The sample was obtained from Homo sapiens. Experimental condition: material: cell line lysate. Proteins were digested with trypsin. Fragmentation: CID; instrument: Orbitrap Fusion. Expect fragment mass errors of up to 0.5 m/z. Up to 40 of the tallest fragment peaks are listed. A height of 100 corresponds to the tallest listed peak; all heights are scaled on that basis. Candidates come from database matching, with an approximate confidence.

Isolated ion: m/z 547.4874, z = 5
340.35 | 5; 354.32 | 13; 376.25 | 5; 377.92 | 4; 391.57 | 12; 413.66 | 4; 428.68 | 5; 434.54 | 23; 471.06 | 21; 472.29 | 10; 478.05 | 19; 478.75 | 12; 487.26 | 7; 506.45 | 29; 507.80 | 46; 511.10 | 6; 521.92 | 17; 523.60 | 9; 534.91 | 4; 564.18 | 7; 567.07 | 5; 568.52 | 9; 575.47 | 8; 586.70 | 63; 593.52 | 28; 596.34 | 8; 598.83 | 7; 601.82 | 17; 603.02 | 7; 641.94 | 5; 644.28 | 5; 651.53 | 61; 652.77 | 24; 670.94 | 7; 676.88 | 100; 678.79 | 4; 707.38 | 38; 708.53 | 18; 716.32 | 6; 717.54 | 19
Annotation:
  376.25 y1
  471.06 y7 2+
  478.05 y11 3+
  487.26 b3
  506.45 y8 2+
  586.70 y9 2+
  707.38 b5
  708.53 b5 isotope
  716.32 y11 2+
  717.54 b12 2+
Possible peptides:
1. (tmt)-TGVGYPQLSAVMEC(cam)ADAAHGLK(tmt) (confidence 99%)
Modified residues: a TMT 6/10/11-plex tag on the N-terminus, carbamidomethylation on C14 and a TMT 6/10/11-plex tag on K22; Chemical formula: C113[13C]8H195N29[15N]2O36S2; Monoisotopic mass: 2732.4032 Da; Error: -0.9 ppm; Intensity explained: 32%; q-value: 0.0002; Species: Homo sapiens; Precursor neutral mass: 2732.401 Da